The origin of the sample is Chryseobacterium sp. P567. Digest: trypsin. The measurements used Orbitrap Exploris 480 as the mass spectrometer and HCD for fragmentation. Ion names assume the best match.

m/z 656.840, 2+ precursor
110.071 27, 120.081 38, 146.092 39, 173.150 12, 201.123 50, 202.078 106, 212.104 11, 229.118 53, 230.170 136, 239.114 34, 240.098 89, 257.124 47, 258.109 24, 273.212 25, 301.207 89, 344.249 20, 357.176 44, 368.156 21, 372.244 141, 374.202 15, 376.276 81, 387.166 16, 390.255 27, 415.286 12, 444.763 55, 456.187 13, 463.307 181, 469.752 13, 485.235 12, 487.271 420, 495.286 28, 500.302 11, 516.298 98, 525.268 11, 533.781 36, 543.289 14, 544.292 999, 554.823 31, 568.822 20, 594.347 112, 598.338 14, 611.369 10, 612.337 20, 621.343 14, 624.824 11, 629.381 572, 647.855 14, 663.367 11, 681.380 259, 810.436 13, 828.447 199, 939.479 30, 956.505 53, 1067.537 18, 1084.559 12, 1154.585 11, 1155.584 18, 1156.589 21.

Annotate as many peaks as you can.
376.276 y(1), 463.307 y(2), 594.347 y(3), 681.380 y(4), 828.447 y(5), 956.505 y(6), 1084.559 y(7), 229.118 b(2), 357.176 b(3), 485.235 b(4), 663.367 y(4)-H2O, 810.436 y(5)-H2O, 939.479 y(6)-NH3, 469.752 y(6)-H2O++, 1067.537 y(7)-NH3, 533.781 y(7)-H2O++, 201.123 a(2), 120.081 imm(F), 230.170 tag ion

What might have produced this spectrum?
VEQQFSMSK(+229.16)
Posterior probability: 0.99

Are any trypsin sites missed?
The peptide contains none.